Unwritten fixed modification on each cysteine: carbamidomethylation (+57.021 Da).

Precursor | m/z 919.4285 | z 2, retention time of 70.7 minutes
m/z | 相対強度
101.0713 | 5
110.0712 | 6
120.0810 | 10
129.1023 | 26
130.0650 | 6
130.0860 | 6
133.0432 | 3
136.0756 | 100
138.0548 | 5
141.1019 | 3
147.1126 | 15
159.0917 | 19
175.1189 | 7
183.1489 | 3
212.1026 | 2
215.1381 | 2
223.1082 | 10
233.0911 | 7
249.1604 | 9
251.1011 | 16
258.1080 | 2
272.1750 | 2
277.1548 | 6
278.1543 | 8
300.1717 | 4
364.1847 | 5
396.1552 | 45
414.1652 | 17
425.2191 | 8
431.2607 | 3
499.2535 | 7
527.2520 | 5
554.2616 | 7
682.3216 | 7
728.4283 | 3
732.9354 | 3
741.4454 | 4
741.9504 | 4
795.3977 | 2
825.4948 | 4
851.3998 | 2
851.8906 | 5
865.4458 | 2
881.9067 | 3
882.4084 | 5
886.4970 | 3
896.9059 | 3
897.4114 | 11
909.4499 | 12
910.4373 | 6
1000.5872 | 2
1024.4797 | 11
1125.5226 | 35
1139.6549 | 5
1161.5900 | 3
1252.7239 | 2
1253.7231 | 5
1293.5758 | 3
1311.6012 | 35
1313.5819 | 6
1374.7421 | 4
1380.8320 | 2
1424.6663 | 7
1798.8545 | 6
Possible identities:
1) YSYLWTDNLQEFMK | very high
Formula: C86H120N18O25S; Source protein: Dynein axonemal heavy chain 17 (DNAH17, Q9UFH2); Location: 990-1003; Species: Homo sapiens; Neutral mass: 1836.842 Da; Order taken from the database: Y1-S2
Explained peaks: 147.11: y_1 | 278.15: y_2 | 425.22: y_3 | 554.26: y_4 | 682.32: y_5 | 795.40: y_6 | 909.45: y_7 | 1024.48: y_8 | 1125.52: y_9 | 1311.60: y_10 | 1424.67: y_11 | 251.10: b_2 | 414.17: b_3 | 527.25: b_4 | 129.10: y_1-H2O | 130.09: y_1-NH3 | 1293.58: y_10-H2O | 233.09: b_2-H2O | 396.16: b_3-H2O | 223.11: a_2 | 499.25: a_4 | 910.44: parent-H2O^2+ | 249.16: YL-CO internal | 258.11: QE internal | 272.18: LW-CO internal | 277.15: YL internal | 300.17: LW internal | 364.18: SYL internal | 101.07: imm(Q) | 120.08: imm(F) | 136.08: imm(Y) | 159.09: imm(W)

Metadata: Organism of origin: Homo sapiens. Recorded for this sample: material: ejaculated spermatozoa. The digesting enzyme was trypsin. For these spectra the fragmentation method was HCD.